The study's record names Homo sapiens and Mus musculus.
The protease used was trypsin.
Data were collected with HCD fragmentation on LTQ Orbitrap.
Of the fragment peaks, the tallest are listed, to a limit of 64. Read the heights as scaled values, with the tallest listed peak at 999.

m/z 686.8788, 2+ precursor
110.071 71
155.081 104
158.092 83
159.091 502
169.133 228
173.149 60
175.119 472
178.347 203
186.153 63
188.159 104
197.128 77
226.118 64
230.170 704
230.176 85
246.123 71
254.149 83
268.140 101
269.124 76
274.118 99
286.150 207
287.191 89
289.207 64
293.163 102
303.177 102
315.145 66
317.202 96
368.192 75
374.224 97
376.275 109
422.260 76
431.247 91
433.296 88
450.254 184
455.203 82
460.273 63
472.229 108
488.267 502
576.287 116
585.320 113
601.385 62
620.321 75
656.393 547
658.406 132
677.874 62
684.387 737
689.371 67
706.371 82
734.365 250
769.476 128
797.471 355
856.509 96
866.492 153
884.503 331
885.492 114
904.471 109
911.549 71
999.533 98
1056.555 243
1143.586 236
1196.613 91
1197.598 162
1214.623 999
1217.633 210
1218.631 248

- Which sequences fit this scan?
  {"(tmt)-SGGGPVLSWQR": "99%"}

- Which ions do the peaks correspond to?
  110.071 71 none
155.081 104 int GP
158.092 83 y1-NH3
159.091 502 W immonium
169.133 228 int PV-CO
173.149 60 none
175.119 472 y1
178.347 203 none
186.153 63 none
188.159 104 none
197.128 77 int PV
226.118 64 none
230.170 704 cleaved tag
230.176 85 none
246.123 71 int SW-CO
254.149 83 int GPV
268.140 101 none
269.124 76 int GGGP
274.118 99 int SW
286.150 207 y2-NH3
287.191 89 none
289.207 64 a1
293.163 102 none
303.177 102 y2
315.145 66 int WQ
317.202 96 b1
368.192 75 none
374.224 97 b2
376.275 109 none
422.260 76 none
431.247 91 b3
433.296 88 none
450.254 184 none
455.203 82 none
460.273 63 a4
472.229 108 y3-NH3
488.267 502 b4
576.287 116 y4
585.320 113 b5
601.385 62 none
620.321 75 none
656.393 547 a6
658.406 132 none
677.874 62 parent-H2O++
684.387 737 b6
689.371 67 y5
706.371 82 none
734.365 250 none
769.476 128 a7
797.471 355 b7
856.509 96 a8
866.492 153 b8-H2O
884.503 331 b8
885.492 114 y7
904.471 109 none
911.549 71 none
999.533 98 y9
1056.555 243 y10
1143.586 236 none
1196.613 91 none
1197.598 162 none
1214.623 999 none
1217.633 210 none
1218.631 248 none

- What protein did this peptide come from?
  Protein mono-ADP-ribosyltransferase PARP10 (PARP10, Q53GL7, Homo sapiens), residues 37 to 47.